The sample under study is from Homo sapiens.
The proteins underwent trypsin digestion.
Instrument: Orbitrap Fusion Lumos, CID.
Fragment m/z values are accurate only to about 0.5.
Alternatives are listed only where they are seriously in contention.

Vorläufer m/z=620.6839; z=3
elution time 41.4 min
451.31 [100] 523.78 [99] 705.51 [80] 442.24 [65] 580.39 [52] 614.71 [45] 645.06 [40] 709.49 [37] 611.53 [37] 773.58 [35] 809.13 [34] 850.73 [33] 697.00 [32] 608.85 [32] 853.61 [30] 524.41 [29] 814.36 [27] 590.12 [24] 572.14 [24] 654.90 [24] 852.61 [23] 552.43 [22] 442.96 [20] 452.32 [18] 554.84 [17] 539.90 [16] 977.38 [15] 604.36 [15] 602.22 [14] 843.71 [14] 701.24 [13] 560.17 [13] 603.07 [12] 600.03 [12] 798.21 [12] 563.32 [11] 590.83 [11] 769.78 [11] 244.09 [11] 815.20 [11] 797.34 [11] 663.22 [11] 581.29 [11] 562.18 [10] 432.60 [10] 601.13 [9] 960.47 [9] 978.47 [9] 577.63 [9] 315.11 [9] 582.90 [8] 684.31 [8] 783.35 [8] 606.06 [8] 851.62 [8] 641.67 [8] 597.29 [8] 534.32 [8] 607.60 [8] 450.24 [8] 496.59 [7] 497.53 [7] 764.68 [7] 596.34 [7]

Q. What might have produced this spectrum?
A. NEAQEEIYK(tmtpro)K(tmtpro) [99%]

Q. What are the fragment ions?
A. 244.09 b2+, 315.11 b3+, 442.24 y2++, 451.31 y1+, 452.32 y1+ isotope, 523.78 y3++, 539.90 y8+++, 572.14 b5+, 580.39 y4++, 582.90 y9+++, 614.71 prec-H2O+++, 645.06 y5++, 701.24 b6+, 705.51 b9++, 709.49 y6++, 764.68 y7-H2O++, 773.58 y7++, 809.13 y8++, 814.36 b7+, 815.20 b7+ isotope, 977.38 b8+, 978.47 b8+ isotope

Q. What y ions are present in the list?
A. y1, y2, y3, y4, y5, y6, y7, y8 and y9.

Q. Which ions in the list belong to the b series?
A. b2, b3, b5, b6, b7, b8 and b9.

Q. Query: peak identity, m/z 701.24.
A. What appears at m/z 701.24 is b6+, namely the first 6 residues (NEAQEE), charge 1+.

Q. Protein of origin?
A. Nucleolar GTP-binding protein 2 (GNL2, Q13823), residues 191 to 200.